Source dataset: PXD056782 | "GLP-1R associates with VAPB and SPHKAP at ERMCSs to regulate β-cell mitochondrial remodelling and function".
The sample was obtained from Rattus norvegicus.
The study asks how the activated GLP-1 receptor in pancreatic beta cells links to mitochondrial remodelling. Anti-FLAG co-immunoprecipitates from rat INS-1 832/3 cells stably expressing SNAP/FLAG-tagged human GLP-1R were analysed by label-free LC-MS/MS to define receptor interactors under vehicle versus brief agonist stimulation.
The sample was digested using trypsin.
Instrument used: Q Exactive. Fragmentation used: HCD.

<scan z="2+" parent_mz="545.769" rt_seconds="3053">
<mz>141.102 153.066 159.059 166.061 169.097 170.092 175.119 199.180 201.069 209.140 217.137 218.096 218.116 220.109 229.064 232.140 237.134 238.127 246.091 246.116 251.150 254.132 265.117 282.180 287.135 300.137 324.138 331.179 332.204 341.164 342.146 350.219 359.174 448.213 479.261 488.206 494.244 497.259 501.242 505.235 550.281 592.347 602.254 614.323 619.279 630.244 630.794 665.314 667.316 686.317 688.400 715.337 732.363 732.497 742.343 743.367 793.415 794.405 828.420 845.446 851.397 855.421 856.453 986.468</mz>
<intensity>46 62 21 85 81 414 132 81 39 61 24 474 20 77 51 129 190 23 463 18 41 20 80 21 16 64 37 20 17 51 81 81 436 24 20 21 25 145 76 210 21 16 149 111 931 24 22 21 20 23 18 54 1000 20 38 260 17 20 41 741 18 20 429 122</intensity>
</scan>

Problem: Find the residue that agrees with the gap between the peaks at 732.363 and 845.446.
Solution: Gap 113.083: leucine or isoleucine (L/I), residue mass 113.084.

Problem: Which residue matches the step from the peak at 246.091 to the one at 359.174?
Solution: Gap 113.083: leucine or isoleucine (L/I), residue mass 113.084.

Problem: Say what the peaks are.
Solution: y7+ = 732.36 | y6+ = 619.28 | y8+ = 845.45 | a2+ = 218.10 | b2+ = 246.09 | b3+ = 359.17 | y5+ = 505.24 | y6-NH3+ = 602.25 | y1+ = 175.12 | b3-NH3+ = 342.15 | y7-NH3+ = 715.34 | b3-H2O+ = 341.16 | b2-NH3+ = 229.06 | y8-NH3+ = 828.42 | y4+ = 448.21 | y5-NH3+ = 488.21 | a3+ = 331.18 | y2-NH3+ = 287.14

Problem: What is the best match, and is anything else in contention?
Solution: NMLINGGSER
P(correct): 99%

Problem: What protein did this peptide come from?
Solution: Microtubule-associated protein 1B (Map1b, P15205), residues 281 to 290.

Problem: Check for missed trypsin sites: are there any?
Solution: No missed cleavages.

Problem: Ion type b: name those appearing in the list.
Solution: b2 and b3.